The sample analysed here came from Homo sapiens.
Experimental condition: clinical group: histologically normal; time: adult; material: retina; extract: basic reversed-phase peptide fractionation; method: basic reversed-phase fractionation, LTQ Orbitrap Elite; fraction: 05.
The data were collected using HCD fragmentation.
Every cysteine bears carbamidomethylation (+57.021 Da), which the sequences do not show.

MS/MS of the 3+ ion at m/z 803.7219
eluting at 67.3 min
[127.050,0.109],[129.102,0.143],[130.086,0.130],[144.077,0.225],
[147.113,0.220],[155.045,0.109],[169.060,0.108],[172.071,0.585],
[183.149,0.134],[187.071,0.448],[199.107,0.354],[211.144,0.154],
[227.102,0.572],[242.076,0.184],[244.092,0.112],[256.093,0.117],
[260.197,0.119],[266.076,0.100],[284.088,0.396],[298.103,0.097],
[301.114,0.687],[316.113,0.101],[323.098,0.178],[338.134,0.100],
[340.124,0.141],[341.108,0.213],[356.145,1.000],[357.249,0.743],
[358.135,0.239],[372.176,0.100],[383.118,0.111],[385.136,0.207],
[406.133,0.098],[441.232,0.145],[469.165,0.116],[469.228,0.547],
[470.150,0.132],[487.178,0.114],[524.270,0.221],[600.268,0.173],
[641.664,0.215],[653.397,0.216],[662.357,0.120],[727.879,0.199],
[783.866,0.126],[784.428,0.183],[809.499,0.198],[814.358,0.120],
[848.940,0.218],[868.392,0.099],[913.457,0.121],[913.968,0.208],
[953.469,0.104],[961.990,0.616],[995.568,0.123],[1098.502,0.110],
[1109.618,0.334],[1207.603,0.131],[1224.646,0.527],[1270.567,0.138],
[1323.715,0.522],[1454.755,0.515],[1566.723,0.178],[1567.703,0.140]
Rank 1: NGEGEPEELMVDNWRPAQPLK
Certainty: 99%
Could also be: none found
PTMs: none | Chemical formula: C104H161N29O35S | Calculated monoisotopic mass: 2408.1431 Da | Mass error: +0.3 ppm | Explained intensity: 81% | Source protein: Carbonic anhydrase 2 (CA2, P00918) | Taxon: Homo sapiens
Marked peaks:
* 129.102 = y1-H2O+
* 130.086 = y1-NH3+
* 144.077 = a2+
* 147.113 = y1+
* 155.045 = b2-NH3+
* 169.060 = int GE-H2O
* 172.071 = b2+
* 183.149 = int PL-CO
* 187.071 = int GE
* 199.107 = int EP-CO
* 211.144 = int PL
* 227.102 = int EP
* 244.092 = int GEG
* 260.197 = y2+
* 284.088 = b3-NH3+
* 298.103 = int EGE-H2O
* 301.114 = b3+
* 316.113 = int EGE
* 338.134 = int EPE-H2O
* 340.124 = b4-H2O+
* 341.108 = b4-NH3+
* 356.145 = int EPE
* 357.249 = y3+
* 358.135 = b4+
* 372.176 = int EEL
* 469.165 = b5-H2O+
* 469.228 = int PEEL
* 470.150 = b5-NH3+
* 487.178 = b5+
* 600.268 = int PEELM
* 653.397 = y6+
* 662.357 = y11++
* 727.879 = y12++
* 784.428 = y13++
* 809.499 = y7+
* 848.940 = y14++
* 913.457 = y15++
* 953.469 = y16-NH3++
* 961.990 = y16++
* 995.568 = y8+
* 1109.618 = y9+
* 1224.646 = y10+
* 1323.715 = y11+
* 1454.755 = y12+